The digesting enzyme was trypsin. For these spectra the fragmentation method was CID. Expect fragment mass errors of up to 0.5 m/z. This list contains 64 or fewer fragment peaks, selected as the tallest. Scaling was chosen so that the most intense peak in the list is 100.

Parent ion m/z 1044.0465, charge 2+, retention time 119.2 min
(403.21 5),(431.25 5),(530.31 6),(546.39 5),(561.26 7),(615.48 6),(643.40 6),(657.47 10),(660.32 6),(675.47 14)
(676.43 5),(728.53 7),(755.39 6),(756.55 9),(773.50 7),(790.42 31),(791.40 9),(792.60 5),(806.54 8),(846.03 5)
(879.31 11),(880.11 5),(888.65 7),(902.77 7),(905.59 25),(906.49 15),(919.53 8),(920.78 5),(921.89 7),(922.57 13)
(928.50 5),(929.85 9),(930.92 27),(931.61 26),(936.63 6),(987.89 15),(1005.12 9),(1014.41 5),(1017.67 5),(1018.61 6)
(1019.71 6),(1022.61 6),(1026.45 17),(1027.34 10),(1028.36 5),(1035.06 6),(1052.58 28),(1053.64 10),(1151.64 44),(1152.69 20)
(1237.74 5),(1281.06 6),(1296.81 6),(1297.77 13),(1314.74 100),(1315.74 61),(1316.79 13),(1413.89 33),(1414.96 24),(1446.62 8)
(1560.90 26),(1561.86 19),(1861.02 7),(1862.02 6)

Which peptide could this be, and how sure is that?
IIGNEFVYVFDDEASKLK
Estimated confidence: 0.90
Competing matches: none close

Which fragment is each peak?
546.39: y5
675.47: y6
790.42: y7
905.59: y8
1052.58: y9
1151.64: y10
1314.74: y11
1413.89: y12
1560.90: y13
902.77: y15++
1861.02: y16
930.92: y16++
987.89: y17++
936.63: b8
1297.77: b11
888.65: y8-NH3
1296.81: y11-H2O
755.39: b7-H2O
756.55: b7-NH3
919.53: b8-NH3
1017.67: b9-H2O
1018.61: b9-NH3
657.47: y6-H2O or b6-NH3
1035.06: p-H2O++
676.43: y6 isotope
791.40: y7 isotope
906.49: y8 isotope
1053.64: y9 isotope
1152.69: y10 isotope
1315.74: y11 isotope
1414.96: y12 isotope
1561.86: y13 isotope
1862.02: y16 isotope

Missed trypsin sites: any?
1: after K16.

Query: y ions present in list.
y5, y6, y7, y8, y9, y10, y11, y12, y13, y15, y16 and y17.

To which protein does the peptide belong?
GMP synthase [glutamine-hydrolyzing] (guaA, A6QE71), residues 301 to 318.